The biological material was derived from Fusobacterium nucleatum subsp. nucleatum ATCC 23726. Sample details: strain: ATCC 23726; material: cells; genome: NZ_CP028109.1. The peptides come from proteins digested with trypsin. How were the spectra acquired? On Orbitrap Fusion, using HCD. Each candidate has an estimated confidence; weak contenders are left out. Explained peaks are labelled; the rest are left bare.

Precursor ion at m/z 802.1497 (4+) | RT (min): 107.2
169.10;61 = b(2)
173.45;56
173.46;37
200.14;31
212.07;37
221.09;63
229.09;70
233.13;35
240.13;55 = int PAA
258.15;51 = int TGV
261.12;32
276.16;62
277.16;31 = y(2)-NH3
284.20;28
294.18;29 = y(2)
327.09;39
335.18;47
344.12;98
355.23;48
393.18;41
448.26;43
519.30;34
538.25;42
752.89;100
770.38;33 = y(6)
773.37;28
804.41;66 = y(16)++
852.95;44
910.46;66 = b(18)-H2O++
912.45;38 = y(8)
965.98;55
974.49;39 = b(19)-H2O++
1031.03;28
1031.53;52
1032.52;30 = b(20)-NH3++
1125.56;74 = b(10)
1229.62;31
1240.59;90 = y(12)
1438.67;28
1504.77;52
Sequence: APTDYLLHVDSETGVPAAKDGGVAAAEEFFK, 60%
Measured neutral mass: 3204.570 Da